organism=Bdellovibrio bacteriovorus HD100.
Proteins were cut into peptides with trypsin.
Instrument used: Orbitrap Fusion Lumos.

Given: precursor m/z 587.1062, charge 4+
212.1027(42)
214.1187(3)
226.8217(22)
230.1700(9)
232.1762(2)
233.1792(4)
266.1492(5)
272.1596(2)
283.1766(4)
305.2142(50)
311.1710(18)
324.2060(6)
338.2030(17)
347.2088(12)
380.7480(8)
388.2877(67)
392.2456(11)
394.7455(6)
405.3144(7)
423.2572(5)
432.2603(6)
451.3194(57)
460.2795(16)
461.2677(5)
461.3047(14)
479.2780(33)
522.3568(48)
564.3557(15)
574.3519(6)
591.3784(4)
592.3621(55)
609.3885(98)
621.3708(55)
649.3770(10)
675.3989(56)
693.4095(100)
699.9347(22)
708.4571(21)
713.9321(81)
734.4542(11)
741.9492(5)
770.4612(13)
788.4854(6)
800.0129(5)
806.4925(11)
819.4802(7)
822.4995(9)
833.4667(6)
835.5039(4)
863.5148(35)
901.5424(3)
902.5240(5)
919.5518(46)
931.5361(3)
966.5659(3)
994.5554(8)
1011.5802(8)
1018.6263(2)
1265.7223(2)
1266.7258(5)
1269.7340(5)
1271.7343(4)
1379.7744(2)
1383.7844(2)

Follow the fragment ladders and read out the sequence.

A neutral mass of 2344.396 Da follows from the precursor at m/z 587.1062 with charge 4+.

y series, read from the C-terminus, starting from water plus a proton (19.018):
y1 451.3194: +432.3016 = K(+304.21)
y2 522.3568: +71.0374 = A
y3 609.3885: +87.0317 = S
y4 708.4571: +99.0686 = V
y5 822.4995: +114.0424 = N
y6 919.5518: +97.0523 = P
Interval from the last y ion to the full peptide (MH+): 1425.85 = a gap, not read here

b-ion series, N-terminus onward, starting at 1.007 (a proton):
b1 392.2456: +391.2383 = S with the terminal +304.21
b2 479.2780: +87.0324 = S
b3 592.3621: +113.0841 = L/I
b4 693.4095: +101.0474 = T
b5 806.4925: +113.0830 = L/I
b6 863.5148: +57.0223 = G
b7 994.5554: +131.0406 = M

The complement of y 919.5518 lies 432.30 from b 994.5554: K(+304.21)

Spectrum assigned to (+304.21)-SSLTIGMK(+304.21)PNVSAK(+304.21) (calc. 2344.397 Da). The masses do not tell L from I, so that choice is not read from the ladders.

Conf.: 0.99
Peak identities:
internal-PN	212.1027
internal-NV	214.1187
internal-TIG	272.1596
whole tag	305.2142
internal-PNV	311.1710
b1+	392.2456
y1+	451.3194
y6++	460.2795
b2-H2O+	461.2677
b2+	479.2780
y2+	522.3568
b3-H2O+	574.3519
y3-H2O+	591.3784
b3+	592.3621
y3+	609.3885
internal-GMK(+304.21)	621.3708
b4-H2O+	675.3989
b4+	693.4095
y4+	708.4571
b8++	713.9321
internal-IGMK(+304.21)	734.4542
y8++	741.9492
y9++	770.4612
b5-H2O+	788.4854
b5+	806.4925
b10++	819.4802
y5+	822.4995
b6+	863.5148
y6-H2O+	901.5424
y6-NH3+	902.5240
y6+	919.5518
a7+	966.5659
b7+	994.5554